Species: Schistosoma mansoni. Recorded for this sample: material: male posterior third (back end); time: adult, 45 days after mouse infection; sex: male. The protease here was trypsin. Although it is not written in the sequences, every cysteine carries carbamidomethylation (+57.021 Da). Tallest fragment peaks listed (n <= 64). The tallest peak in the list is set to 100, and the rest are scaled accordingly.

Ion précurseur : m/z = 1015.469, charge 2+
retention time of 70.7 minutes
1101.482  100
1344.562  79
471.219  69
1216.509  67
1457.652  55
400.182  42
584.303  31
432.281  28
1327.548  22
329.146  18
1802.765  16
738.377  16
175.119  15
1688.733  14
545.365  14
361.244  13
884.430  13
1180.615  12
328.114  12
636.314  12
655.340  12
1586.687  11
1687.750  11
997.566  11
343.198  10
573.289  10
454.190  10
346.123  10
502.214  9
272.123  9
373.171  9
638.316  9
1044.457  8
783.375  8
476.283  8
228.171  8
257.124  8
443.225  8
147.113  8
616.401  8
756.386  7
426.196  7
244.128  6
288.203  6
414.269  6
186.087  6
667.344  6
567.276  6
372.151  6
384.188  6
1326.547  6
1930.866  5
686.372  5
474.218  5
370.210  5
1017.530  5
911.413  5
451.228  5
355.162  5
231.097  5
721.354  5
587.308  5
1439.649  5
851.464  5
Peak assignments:
m/z 175.119: y1+ +R
m/z 288.203: y2+ +I
m/z 476.283: y4+ +ST
m/z 636.314: y5+ +C
m/z 783.375: y6+ +F
m/z 884.430: y7+ +T
m/z 1044.457: y8+ +C
m/z 1101.482: y9+ +G
m/z 1216.509: y10+ +N(+0.98)
m/z 1344.562: y11+ +Q
m/z 1457.652: y12+ +I
m/z 1586.687: y13+ +E
m/z 1687.750: y14+ +T
m/z 1802.765: y15+ +D
m/z 1930.866: y16+ +K
m/z 228.171: b2+ +VK
m/z 343.198: b3+ +D
m/z 573.289: b5+ +TE
m/z 686.372: b6+ +I
m/z 1326.547: y11-H2O+
m/z 1327.548: y11-NH3+
m/z 1439.649: y12-H2O+
m/z 231.097: int(TE)
m/z 244.128: int(KD)
m/z 328.114: int(DTE-H2O)
m/z 346.123: int(DTE)
m/z 474.218: int(KDTE)
Putative IDs: {"VKDTEIQN(+0.98)GCTFCSTIR": 0.99}
Mods: deamidation on N8; Elemental formula: C83H136N24O31S2; Monoisotopic mass: 2028.9245 Da; Explained intensity: 54%; Bond coverage: 15 of 16; Protein: UPAR/Ly6 domain-containing protein (A0A3Q0KD07); Location: 42-58; Organism: Schistosoma mansoni; Neutral mass: 2028.923 Da; Order taken from the database: S14-T15